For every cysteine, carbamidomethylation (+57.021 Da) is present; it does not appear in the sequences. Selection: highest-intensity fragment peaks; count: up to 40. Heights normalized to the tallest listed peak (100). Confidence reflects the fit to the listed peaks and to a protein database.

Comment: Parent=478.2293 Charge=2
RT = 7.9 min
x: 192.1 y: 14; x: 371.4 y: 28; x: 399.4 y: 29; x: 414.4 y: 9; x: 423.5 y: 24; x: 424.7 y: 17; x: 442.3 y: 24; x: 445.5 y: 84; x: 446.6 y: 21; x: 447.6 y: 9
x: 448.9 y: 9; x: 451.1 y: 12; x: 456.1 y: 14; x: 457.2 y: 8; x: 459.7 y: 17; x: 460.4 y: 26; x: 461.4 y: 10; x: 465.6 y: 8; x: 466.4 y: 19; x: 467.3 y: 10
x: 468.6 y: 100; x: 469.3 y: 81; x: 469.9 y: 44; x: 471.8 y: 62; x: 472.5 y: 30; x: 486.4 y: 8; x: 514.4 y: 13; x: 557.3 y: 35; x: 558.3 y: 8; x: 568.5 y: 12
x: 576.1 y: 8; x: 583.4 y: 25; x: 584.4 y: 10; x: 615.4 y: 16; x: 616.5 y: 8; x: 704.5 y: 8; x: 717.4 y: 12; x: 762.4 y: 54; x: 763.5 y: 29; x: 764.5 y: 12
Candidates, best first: unassigned
Precursor neutral mass: 954.444 Da

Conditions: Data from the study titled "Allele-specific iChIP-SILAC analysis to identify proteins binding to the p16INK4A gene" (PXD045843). The sample is from Homo sapiens. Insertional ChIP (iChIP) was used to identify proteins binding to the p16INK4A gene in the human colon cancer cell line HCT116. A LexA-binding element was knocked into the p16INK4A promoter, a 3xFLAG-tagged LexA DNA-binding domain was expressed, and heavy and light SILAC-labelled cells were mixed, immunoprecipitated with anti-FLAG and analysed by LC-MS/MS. SILAC heavy/light cells mixed, anti-FLAG iChIP, short SDS-PAGE cut into 6 gel pieces, in-gel trypsin digestion; nano-LC C18 reversed phase on LTQ Orbitrap Velos. Sample conditions: strain: HCT116; material: cells; treatment: anti-FLAG immunoprecipitation (iChIP of p16INK4A locus). The sample was digested using trypsin. Mass spectrometer: LTQ Orbitrap Velos. Fragmentation method: CID. MS2 resolution: low (0.5 m/z tolerance).